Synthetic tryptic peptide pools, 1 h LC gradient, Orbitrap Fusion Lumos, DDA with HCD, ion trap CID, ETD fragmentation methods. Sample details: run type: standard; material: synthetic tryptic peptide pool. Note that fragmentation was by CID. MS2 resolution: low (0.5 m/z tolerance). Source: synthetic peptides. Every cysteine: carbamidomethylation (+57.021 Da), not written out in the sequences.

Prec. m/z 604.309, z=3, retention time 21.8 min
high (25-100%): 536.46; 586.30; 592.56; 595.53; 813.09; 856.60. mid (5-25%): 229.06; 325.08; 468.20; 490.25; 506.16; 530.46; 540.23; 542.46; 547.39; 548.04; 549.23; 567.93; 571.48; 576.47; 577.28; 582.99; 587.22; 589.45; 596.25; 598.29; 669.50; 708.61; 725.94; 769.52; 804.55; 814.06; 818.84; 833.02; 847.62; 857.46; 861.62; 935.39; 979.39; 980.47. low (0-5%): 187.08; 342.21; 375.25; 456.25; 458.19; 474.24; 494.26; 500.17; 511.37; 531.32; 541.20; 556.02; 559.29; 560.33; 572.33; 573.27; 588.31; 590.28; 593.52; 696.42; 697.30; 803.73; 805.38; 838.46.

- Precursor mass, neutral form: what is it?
  1809.905 Da, obtained as 3 × (m/z − 1.00728).

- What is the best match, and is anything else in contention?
  1. VSSSLINHQMVHTTEK (0.98)

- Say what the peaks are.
  - 669.50: y11 2+
- 725.94: y12 2+
- 769.52: y13 2+
- 813.09: y14 2+
- 542.46: y14 3+
- 856.60: y15 2+
- 571.48: y15 3+
- 187.08: b2
- 474.24: b5
- 838.46: b8
- 833.02: b15 2+
- 696.42: y6-H2O
- 456.25: b5-H2O

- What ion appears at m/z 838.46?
  For m/z 838.46, the assignment is b8: the first 8 residues (VSSSLINH), charge 1+.

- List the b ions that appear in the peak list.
  b2, b5, b8 and b15.